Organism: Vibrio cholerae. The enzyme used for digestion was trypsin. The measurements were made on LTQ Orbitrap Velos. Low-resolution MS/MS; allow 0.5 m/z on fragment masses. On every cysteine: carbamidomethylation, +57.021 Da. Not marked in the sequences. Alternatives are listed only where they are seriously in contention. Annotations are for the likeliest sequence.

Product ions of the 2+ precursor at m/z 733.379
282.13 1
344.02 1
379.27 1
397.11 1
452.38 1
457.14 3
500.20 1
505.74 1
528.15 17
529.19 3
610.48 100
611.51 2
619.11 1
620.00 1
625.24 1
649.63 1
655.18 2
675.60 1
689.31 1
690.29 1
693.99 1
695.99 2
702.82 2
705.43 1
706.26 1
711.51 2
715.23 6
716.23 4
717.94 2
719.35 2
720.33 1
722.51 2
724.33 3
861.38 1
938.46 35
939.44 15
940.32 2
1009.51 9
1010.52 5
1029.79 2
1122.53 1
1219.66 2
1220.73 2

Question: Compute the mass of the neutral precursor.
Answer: Computed: 1464.743 Da. Method: (m/z − 1.00728) × 2.

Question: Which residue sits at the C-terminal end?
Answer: Arginine, i.e. R.

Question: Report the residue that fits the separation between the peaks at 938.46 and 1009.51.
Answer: That is a gap of 71.05, so it matches alanine (A) (residue mass 71.04).

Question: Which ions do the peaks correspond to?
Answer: y7 at 938.46, y8 +A at 1009.51, y10 +PI at 1219.66, y10²⁺ at 610.48, b4 at 457.14, b5 +A at 528.15, precursor-H2O²⁺ at 724.33, b5 13C at 529.19, y7 13C at 939.44, y8 13C at 1010.52, y10 13C at 1220.73

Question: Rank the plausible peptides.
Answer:
1. DMPIAPIYQYVR - 0.99

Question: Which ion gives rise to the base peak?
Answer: That peak, m/z 610.48, is y10²⁺: the last 10 residues (PIAPIYQYVR), charge 2+.

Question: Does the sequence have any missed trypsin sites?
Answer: No missed sites.

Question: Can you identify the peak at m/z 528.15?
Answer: m/z 528.15 corresponds to b5, i.e. the first 5 residues (DMPIA), charge 1+.

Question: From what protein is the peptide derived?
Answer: Oligopeptide ABC transporter substrate-binding protein OppA (F0M16_08925, A0A5C9QRR1), residues 514 to 525 (not unique: other genes encoding it, 7).